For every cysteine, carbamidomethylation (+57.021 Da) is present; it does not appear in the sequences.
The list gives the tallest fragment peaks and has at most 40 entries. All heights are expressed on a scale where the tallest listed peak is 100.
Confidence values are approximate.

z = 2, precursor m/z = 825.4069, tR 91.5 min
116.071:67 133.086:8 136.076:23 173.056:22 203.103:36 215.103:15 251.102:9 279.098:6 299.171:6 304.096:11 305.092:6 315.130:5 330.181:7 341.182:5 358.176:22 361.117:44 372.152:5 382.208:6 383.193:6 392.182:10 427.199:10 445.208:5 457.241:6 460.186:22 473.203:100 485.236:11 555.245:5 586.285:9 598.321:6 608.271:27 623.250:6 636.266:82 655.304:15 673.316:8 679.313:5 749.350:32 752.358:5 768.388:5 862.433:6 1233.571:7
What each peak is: 116.07: y1; 136.08: immonium Y; 203.10: y2; 215.10: int. VD; 251.10: int. DY-CO; 279.10: int. DY; 299.17: int. QGL; 315.13: int. GEQ; 330.18: a3; 358.18: b3; 372.15: int. GEQG; 392.18: int. DYL; 445.21: a4; 473.20: b4; 608.27: a5; 636.27: b5; 749.35: b6; 862.43: b7; 1233.57: b11
Match: (-17.03)-QFVDYLIGEQGLTSP (very strong, 99%)
Mods: cyclisation to pyroglutamate on the N-terminus
Mass error: +0.5 ppm
Intensity explained: 68%
Backbone bonds with an ion: 8 of 14
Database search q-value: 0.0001
From protein: Slr0930 protein (slr0930, Q55502)
Residues: 422-436

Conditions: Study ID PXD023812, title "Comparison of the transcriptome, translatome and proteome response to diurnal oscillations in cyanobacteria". Species sampled: Synechocystis sp. PCC 6803 substr. GT-I. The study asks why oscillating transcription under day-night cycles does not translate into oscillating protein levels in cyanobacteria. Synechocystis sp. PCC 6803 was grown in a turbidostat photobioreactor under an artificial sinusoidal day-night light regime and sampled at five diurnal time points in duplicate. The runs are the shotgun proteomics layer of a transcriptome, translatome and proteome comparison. Sample conditions: strain: PCC 6803 substrain GT-I; material: cells; medium: BG-11; setting: turbidostat photobioreactor, artificial day-night light regime, 7% CO2. The sample was digested using trypsin. The fragmentation method was HCD, and the measurements were made on Q Exactive HF.